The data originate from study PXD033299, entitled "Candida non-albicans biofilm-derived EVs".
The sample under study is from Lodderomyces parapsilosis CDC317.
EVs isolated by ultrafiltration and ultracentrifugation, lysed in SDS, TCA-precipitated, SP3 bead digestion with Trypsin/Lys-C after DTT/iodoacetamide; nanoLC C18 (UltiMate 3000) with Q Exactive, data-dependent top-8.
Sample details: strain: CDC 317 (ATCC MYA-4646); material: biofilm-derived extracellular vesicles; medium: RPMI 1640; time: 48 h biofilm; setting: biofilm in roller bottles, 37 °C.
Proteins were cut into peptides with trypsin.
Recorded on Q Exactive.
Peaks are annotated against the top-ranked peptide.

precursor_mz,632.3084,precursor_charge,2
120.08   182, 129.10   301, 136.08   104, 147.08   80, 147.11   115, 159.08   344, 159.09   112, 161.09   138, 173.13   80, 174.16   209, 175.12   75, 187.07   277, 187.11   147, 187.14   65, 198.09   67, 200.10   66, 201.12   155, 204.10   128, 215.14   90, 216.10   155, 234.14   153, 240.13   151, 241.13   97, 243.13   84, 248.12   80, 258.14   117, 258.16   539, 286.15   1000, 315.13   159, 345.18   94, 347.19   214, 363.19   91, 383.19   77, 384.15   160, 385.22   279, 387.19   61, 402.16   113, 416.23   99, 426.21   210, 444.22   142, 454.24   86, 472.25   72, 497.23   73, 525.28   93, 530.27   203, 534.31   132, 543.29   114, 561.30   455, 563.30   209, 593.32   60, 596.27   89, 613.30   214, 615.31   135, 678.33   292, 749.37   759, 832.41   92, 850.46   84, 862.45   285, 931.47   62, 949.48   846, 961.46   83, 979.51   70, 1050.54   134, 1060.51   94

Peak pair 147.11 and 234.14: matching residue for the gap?
With a residue mass of 87.03, serine (S) matches the gap of 87.03.

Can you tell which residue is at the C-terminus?
It is lysine (K).

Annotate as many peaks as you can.
y1	147.11
y2	234.14
y3	363.19
y5	563.30
y6	678.33
y7	749.37
y8	862.45
y9	949.48
b2	187.07
b3	315.13
b4	402.16
y1-H2O	129.10
y3-H2O	345.18
y9-H2O	931.47
y10-NH3	1060.51
y10-H2O^2	530.27
b4-H2O	384.15
b5-H2O	497.23
a2	159.08
internal-SLAD	387.19

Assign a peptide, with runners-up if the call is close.
DAQSLADSLESK, confident, 99%

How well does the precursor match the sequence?
Error in ppm: +2.5 (calculated m/z 632.3068).